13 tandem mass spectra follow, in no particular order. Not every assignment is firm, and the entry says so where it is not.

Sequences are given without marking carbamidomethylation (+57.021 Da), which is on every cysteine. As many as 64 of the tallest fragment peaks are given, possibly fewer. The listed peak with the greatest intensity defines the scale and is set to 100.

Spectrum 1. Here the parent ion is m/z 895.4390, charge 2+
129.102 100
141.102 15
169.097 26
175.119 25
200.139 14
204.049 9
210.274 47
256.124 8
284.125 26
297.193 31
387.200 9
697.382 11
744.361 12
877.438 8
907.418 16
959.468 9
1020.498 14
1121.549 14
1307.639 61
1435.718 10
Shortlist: {"ADPAKGETLYTQGAPDR": "almost certain"}
Matched intensity: 59%; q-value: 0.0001; Source protein: C-type cytochrome (H16_A3451, Q0K652); Location: 34-50; Species: Cupriavidus necator; Order taken from the database: A1-P3, G6-E7, T11-A14, P15-D16
Matched peaks: internal PA-CO = 141.102, internal PA = 169.097, y1 = 175.119, internal AK = 200.139, b3 = 284.125, internal PAK = 297.193, y3 = 387.200, y7 = 744.361, y8 = 907.418, y9 = 1020.498, y10 = 1121.549, y12 = 1307.639, y13 = 1435.718

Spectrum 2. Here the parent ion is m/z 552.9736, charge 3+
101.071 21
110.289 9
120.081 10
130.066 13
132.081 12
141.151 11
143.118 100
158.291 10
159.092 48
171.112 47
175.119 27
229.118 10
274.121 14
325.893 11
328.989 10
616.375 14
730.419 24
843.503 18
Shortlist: {"AVESWLQLNTNLLR": "highly likely"}
Matched intensity: 76%; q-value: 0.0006; Source protein: Hypothetical membrane associated protein (H16_A0141, Q0KFC8); Location: 54-67; Species: Cupriavidus necator; Order taken from the database: A1-V2, E3-Q7, T10-L13
Matched peaks: imm(Q) = 101.071, a2 = 143.118, imm(W) = 159.092, b2 = 171.112, y1 = 175.119, internal VE = 229.118, y5 = 616.375, y6 = 730.419, y7 = 843.503

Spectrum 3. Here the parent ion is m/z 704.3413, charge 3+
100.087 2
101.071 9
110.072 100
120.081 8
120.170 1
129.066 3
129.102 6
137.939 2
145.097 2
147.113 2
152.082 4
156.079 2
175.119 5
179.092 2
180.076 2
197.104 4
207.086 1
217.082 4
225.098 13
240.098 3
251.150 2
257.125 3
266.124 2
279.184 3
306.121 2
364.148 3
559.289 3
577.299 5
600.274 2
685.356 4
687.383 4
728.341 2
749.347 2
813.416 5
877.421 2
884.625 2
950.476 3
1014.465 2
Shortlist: {"HSEFVQQQLHQALENM[Oxidation]R": "highly likely"}
Matched intensity: 77%; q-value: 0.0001; Source protein: Phasin family protein (H16_B1934, Q0JZV8); Location: 88-104; Species: Cupriavidus necator; Order taken from the database: H1-S2, E3-V5, Q7-L9, A12-M16
Matched peaks: imm(Q) = 101.071, imm(H) = 110.072, imm(F) = 120.081, y1 = 175.119, a2 = 197.104, b2-H2O = 207.086, internal SE = 217.082, b2 = 225.098, internal LH = 251.150, internal QQ = 257.125, internal HQ = 266.124, internal SEF = 364.148, b5 = 600.274, b6 = 728.341, y6 = 749.347, y7-CH4SO = 813.416, y7 = 877.421, y8-CH4SO = 950.476, y8 = 1014.465

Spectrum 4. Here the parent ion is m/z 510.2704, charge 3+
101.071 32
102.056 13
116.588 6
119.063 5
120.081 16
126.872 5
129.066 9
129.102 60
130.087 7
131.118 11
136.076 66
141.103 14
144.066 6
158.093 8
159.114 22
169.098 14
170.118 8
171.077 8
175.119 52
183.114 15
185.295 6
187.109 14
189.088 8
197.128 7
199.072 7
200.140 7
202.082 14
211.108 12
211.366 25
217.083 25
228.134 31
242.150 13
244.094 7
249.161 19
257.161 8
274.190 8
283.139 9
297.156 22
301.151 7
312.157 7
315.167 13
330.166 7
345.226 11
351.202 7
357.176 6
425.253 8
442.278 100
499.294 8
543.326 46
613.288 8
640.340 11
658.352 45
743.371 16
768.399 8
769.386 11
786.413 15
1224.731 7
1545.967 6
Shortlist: {"INSVSELQDTPAVR": "almost certain"}
Matched intensity: 67%; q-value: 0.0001; Source protein: Large ribosomal subunit protein uL30 (rpmD, Q0K637); Location: 33-46; Species: Cupriavidus necator; Order taken from the database: I1-N2, V4-L7
Matched peaks: imm(Q) = 101.071, imm(E) = 102.056, internal PA-CO = 141.103, y1-NH3 = 158.093, internal SV-CO = 159.114, internal PA = 169.098, y1 = 175.119, internal SV = 187.109, internal SE-CO = 189.088, internal SE-H2O = 199.072, a2 = 200.140, internal NS = 202.082, b2-NH3 = 211.108, internal SE = 217.083, b2 = 228.134, internal LQ = 242.150, internal QD = 244.094, y2-NH3 = 257.161, y2 = 274.190, internal NSV-H2O = 283.139, b3-H2O = 297.156, internal NSV = 301.151, internal SEL-H2O = 312.157, b3 = 315.167, internal SEL = 330.166, y3 = 345.226, internal LQD = 357.176, y4-NH3 = 425.253, y4 = 442.278, y5 = 543.326, b6-NH3 = 613.288, y6-H2O = 640.340, y6 = 658.352, y7-H2O = 768.399, y7-NH3 = 769.386, y7 = 786.413

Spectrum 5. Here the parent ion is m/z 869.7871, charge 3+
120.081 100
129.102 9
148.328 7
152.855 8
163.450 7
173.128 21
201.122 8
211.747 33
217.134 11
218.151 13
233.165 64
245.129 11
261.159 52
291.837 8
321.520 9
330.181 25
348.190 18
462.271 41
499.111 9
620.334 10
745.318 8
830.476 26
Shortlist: {"IFSISGDVERPGNYEIPLGTPFAK": "highly likely"}
Matched intensity: 78%; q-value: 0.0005; Source protein: NADH-quinone oxidoreductase subunit F (nuoF, Q0KCS5); Location: 247-270; Species: Cupriavidus necator; Order taken from the database: I1-F2, I4-I16, P17-L18, G19-T20, P21-F22, A23-K24
Matched peaks: imm(F) = 120.081, y1-H2O = 129.102, y2-NH3 = 201.122, internal PF-CO = 217.134, y2 = 218.151, a2 = 233.165, internal PF = 245.129, b2 = 261.159, b3-H2O = 330.181, b3 = 348.190, y4 = 462.271, y6 = 620.334, y8 = 830.476

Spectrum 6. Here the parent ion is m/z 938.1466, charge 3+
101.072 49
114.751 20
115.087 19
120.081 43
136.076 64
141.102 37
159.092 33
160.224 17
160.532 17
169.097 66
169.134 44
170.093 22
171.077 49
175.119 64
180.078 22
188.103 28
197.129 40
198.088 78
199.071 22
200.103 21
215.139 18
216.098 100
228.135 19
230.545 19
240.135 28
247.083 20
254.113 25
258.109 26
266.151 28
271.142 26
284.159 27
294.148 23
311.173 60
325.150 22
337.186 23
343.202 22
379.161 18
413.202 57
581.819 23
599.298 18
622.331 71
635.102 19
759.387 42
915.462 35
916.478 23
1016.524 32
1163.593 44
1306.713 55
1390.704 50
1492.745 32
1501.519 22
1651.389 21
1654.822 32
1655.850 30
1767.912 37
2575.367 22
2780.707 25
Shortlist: {"QSITSSAAADIIYTNLFTGVHGNYIR": "highly likely"}
Matched intensity: 53%; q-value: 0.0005; Source protein: Nitronate monooxygenase (nppD, Q0KEX7); Location: 226-251; Species: Cupriavidus necator; Order taken from the database: Q1-S2, I3-I11, Y13-T14, N15-L16, G19-V20, G22-I25
Matched peaks: a1 = 101.072, imm(F) = 120.081, imm(Y) = 136.076, y1 = 175.119, a2 = 188.103, internal IT-H2O = 197.129, b2-H2O = 198.088, b2-NH3 = 199.071, internal IT = 215.139, b2 = 216.098, internal NL = 228.135, internal AAD = 258.109, b3-H2O = 311.173, internal YTN = 379.161, b4-NH3 = 413.202, y5 = 622.331, y6 = 759.387, y8 = 915.462, y9 = 1016.524, y10 = 1163.593, y12 = 1390.704, y14 = 1654.822, y15 = 1767.912

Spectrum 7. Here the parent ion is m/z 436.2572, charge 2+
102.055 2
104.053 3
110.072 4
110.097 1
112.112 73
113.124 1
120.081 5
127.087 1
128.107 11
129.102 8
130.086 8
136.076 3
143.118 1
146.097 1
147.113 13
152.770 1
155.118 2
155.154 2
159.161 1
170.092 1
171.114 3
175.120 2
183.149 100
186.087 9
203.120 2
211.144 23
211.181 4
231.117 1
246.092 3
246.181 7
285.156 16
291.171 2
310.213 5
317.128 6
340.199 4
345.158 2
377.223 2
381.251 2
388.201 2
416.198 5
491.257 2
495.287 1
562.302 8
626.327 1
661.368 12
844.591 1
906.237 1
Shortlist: {"GLNLPMVK": "almost certain"}
Matched intensity: 17%; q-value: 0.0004; Source protein: Urocanate hydratase (hutU1, Q0K7C9); Location: 557-564; Species: Cupriavidus necator; Order taken from the database: G1-L2, L4-P5
Matched peaks: imm(M) = 104.053, y1-H2O = 129.102, y1-NH3 = 130.086, a2 = 143.118, y1 = 147.113, b2 = 171.114, y2 = 246.181, b3 = 285.156, y3 = 377.223, b5 = 495.287, b6 = 626.327

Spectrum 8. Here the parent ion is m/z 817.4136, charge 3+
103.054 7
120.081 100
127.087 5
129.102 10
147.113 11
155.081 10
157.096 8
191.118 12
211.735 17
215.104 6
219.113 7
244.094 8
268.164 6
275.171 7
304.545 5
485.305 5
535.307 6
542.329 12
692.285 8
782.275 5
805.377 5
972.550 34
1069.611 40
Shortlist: {"FATENEIVDAFGSPPGYLGPIGAK": "highly likely"}
Matched intensity: 88%; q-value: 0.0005; Source protein: Proline--tRNA ligase (proS, Q0K6Q0); Location: 320-343; Species: Cupriavidus necator; Order taken from the database: F1-A2, T3-E6, V8-S13, P15-L18, P20-I21, G22-A23
Matched peaks: imm(F) = 120.081, internal PG-CO = 127.087, y1-H2O = 129.102, y1 = 147.113, internal PG = 155.081, a2 = 191.118, internal VD = 215.104, b2 = 219.113, internal EN = 244.094, internal LGP = 268.164, y3 = 275.171, y5 = 485.305, y11++ = 535.307, y6 = 542.329, b6 = 692.285, b7 = 805.377, y10 = 972.550, y11 = 1069.611

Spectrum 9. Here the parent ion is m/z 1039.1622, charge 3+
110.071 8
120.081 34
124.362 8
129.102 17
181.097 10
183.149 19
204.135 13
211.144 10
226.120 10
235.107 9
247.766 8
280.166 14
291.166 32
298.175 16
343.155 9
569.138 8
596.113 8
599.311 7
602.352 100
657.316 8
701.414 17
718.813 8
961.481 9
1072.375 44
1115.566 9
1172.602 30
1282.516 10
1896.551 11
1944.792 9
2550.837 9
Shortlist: {"DGDDLHCQMPISFATAALGGDLEVPTLSGK": "about even"}
Matched peaks: imm(H) = 110.071, imm(F) = 120.081, y1-H2O = 129.102, internal PI-CO = 183.149, y2 = 204.135, internal PI = 211.144, internal SF = 235.107, internal PIS-H2O = 280.166, y3 = 291.166, internal PIS = 298.175, y6 = 602.352, y7 = 701.414, b9 = 1072.375, y12 = 1172.602, b11 = 1282.516

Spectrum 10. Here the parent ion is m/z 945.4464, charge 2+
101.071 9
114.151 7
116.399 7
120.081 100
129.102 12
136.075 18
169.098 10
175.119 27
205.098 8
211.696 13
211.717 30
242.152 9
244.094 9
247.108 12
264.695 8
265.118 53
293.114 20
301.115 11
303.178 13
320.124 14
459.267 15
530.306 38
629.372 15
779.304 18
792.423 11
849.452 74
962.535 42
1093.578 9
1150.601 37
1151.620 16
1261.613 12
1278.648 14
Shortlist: {"EYFGDQGMLGYVAGVQR": "almost certain"}
Matched intensity: 82%; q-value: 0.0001; Source protein: Isocitrate lyase (iclA, Q0K9L3); Location: 464-480; Species: Cupriavidus necator; Order taken from the database: E1-Y2, F3-D5, G14-V15
Matched peaks: imm(Q) = 101.071, imm(F) = 120.081, imm(Y) = 136.075, y1 = 175.119, internal FG = 205.098, internal DQ = 244.094, a2 = 265.118, b2 = 293.114, internal GDQ = 301.115, y2 = 303.178, internal FGD = 320.124, y4 = 459.267, y5 = 530.306, y6 = 629.372, b7-H2O = 779.304, y7 = 792.423, y8 = 849.452, y9 = 962.535, y10 = 1093.578, y11 = 1150.601, y12-NH3 = 1261.613, y12 = 1278.648

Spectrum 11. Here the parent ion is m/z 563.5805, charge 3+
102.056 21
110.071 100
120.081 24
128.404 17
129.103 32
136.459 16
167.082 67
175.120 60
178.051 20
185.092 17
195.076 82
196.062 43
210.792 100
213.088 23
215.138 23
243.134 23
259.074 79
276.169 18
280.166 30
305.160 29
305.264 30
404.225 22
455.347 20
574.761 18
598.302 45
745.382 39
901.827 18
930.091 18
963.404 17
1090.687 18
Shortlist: {"EM[Oxidation]LEAGCHFGHQTR": "highly likely"}
Matched intensity: 40%; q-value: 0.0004; Source protein: Small ribosomal subunit protein uS2 (rpsB, Q0KA16); Location: 7-20; Species: Cupriavidus necator; Order taken from the database: E1-H8, G10-H11
Matched peaks: a1 = 102.056, imm(H) = 110.071, imm(F) = 120.081, y1 = 175.120, b2-CH4SO = 213.088, b2-H2O = 259.074, y2 = 276.169, y3 = 404.225, y5 = 598.302, y6 = 745.382

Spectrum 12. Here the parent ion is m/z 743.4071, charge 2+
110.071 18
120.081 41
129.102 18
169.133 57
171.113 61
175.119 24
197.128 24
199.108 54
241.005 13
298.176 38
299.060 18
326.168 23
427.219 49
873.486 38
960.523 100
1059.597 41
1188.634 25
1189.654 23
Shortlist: {"TPVEVSPAQLAAFR": "highly likely"}
Matched intensity: 87%; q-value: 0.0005; Source protein: carbonic anhydrase (caa, Q0JYI9); Location: 214-227; Species: Cupriavidus necator; Order taken from the database: T1-P2, P7-F13
Matched peaks: imm(F) = 120.081, internal PV-CO = 169.133, a2 = 171.113, y1 = 175.119, internal PV = 197.128, b2 = 199.108, b3 = 298.176, internal PVE = 326.168, b4 = 427.219, y8 = 873.486, y9 = 960.523, y10 = 1059.597, y11 = 1188.634

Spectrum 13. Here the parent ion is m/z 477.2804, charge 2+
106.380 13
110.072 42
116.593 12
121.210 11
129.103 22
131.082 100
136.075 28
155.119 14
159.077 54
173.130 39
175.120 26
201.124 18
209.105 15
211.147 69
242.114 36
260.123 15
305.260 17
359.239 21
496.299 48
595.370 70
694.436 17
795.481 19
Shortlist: {"SATVVHALR": "almost certain"}
Matched intensity: 74%; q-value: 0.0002; Order taken from the database: S1-A2, A7-L8
Matched peaks: imm(H) = 110.072, a2 = 131.082, b2 = 159.077, internal TV-CO = 173.130, y1 = 175.120, internal TV = 201.124, internal HA = 209.105, b3-H2O = 242.114, b3 = 260.123, y3 = 359.239, y4 = 496.299, y5 = 595.370, y6 = 694.436, y7 = 795.481

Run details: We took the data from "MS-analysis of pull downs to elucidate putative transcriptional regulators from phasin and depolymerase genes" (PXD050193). The analysed material came from Cupriavidus necator H16. Promoter pull-down assays with crude protein extracts of a Ralstonia eutropha (Cupriavidus necator) H16-derived PHA copolymer-producing strain were used to find putative transcriptional regulators of the phasin gene phaP1 and the depolymerase genes phaZ3 and phaZ5. Extracts came from the growth phase (24 h, basal PHA) and the PHA-accumulation phase (72 h) on canola oil. Protease for the digest: trypsin. Instrument | Q Exactive HF. Processing: isotope clusters collapsed and converted to charge 1; other peaks left as measured.